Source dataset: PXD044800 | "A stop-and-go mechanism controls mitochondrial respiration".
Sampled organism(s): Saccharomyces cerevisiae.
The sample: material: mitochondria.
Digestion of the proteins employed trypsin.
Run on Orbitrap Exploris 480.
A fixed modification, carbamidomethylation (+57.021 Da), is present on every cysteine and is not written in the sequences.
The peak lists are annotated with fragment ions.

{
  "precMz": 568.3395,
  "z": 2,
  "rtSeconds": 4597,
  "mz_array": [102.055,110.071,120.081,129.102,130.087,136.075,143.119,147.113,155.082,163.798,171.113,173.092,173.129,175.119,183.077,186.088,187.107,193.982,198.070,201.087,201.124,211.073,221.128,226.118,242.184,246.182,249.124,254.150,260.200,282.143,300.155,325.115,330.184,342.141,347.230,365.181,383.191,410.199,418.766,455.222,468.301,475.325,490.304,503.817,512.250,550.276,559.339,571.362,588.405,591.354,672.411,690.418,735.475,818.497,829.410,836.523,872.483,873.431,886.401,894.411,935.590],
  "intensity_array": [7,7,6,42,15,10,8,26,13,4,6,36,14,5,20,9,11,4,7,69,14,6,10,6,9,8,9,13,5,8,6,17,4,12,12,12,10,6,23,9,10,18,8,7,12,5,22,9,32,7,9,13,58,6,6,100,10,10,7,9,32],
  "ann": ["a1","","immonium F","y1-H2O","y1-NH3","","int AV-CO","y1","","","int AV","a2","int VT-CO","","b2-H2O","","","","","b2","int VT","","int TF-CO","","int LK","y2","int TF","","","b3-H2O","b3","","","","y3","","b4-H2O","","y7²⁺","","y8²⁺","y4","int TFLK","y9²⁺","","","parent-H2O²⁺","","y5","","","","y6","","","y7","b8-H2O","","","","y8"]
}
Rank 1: EAVTFLKTVK
Confidence in the match: secure, 99%
Mods: none
Molecular formula: C53H90N12O15
Share of listed intensity explained: 72%
Source protein: Dihydrolipoyllysine-residue succinyltransferase component of 2-oxoglutarate dehydrogenase complex, mitochondrial (KGD2, P19262)
Position in protein: 442-451
Order not fixed by the main ion series: none